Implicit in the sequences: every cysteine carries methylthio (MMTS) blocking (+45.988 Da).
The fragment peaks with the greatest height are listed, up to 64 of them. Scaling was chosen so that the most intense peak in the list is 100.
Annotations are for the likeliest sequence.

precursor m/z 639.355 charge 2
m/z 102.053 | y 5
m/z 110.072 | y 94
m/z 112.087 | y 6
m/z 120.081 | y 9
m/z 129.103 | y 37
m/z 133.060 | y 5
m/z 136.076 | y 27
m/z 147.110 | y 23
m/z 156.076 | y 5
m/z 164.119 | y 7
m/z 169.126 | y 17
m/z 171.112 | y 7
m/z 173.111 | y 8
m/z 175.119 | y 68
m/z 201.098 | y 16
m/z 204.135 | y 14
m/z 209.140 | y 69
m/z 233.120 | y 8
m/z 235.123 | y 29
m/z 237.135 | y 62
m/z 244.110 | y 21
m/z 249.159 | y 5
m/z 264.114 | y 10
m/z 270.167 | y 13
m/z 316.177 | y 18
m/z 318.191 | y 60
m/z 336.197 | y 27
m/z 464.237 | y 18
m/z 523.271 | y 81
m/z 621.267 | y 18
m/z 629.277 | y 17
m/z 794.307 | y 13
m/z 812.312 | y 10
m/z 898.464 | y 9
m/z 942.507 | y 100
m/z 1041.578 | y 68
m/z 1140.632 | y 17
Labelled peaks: 175.12 y1+ +R, 942.51 y8+, 1041.58 y9+ +V, 1140.63 y10+ +V, 237.14 b2+ +HV, 336.20 b3+ +V, 318.19 b3-H2O+, 209.14 a2+, 110.07 imm H, 112.09 imm R-NH3
Interpretation: HVVPNEVTVQR
Confidence: 0.85
Modifications: none
Formula: C55H92N18O17
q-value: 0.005
Protein: Gelsolin (GSN, O93510)
Position in protein: 174-184
Protein's organism: Gallus gallus
Observed mass: 1276.695 Da

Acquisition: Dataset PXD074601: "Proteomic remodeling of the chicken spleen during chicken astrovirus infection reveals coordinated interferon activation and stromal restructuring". Sample source (organism): Gallus gallus. The study asks how chicken astrovirus infection, linked to white chick syndrome, changes the spleen proteome. Twenty-one-day-old specific-pathogen-free White Leghorn chickens were orally infected with the virus or given PBS, and spleens taken 4 days later were compared by label-free quantitative proteomics and integrated with earlier RNA-seq data. Protease for the digest: trypsin. Measured on Q Exactive.